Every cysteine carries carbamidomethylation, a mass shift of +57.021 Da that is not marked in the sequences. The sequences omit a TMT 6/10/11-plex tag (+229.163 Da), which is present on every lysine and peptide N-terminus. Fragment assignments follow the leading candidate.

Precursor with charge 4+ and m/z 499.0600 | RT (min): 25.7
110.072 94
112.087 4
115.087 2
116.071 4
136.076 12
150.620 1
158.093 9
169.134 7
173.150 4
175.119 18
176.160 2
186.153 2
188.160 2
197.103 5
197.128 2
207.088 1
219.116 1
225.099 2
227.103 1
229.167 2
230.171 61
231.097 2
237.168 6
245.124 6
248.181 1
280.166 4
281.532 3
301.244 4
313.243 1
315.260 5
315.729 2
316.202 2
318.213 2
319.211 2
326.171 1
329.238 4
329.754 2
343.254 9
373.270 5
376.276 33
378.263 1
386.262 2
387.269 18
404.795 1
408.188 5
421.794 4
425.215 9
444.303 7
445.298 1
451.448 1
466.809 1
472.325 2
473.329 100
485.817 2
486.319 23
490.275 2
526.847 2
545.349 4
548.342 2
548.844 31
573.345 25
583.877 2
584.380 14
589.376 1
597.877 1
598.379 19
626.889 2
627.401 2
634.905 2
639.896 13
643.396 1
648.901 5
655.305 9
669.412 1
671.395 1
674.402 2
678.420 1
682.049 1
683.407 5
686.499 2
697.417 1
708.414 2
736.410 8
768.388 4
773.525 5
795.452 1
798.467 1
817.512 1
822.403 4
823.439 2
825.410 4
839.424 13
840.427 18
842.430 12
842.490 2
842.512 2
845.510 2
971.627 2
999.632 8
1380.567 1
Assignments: [(376.276, "y1"), (473.329, "y2"), (237.168, "y2(2+)"), (697.417, "y4"), (798.467, "y5"), (329.238, "b1"), (686.499, "b2"), (773.525, "b3"), (387.269, "b3(2+)"), (999.632, "b5"), (548.844, "b6(2+)"), (598.379, "b7(2+)"), (648.901, "b8(2+)"), (378.263, "b3-H2O(2+)"), (589.376, "b7-H2O(2+)"), (639.896, "b8-H2O(2+)"), (683.407, "b9-H2O(2+)"), (301.244, "a1"), (971.627, "a5"), (169.134, "internal PV-CO"), (197.103, "internal SH-CO"), (197.128, "internal PV"), (207.088, "internal SH-H2O"), (225.099, "internal SH"), (227.103, "internal PE"), (326.171, "internal EPV"), (425.215, "internal VTSH"), (445.298, "internal KS"), (671.395, "internal KSPE"), (110.072, "Imm-H"), (230.171, "intact tag")]
Likeliest peptide: VKSPEPVTSHPK (prob. 0.99)
Molecular formula: C82[13C]12H156N19[15N]3O24 | Matched intensity: 59% | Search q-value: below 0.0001 | From protein: Titin (Ttn, A2ASS6) | Residues: 34474-34485 | Species: Mus musculus | Neutral mass: 1992.211 Da | Order not fixed by the main ion series: P4-E5, S9-H10

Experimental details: Species: Mus musculus. Recorded for this sample: material: skeletal muscle. The protease used was trypsin. Note that the instrument was Q Exactive HF.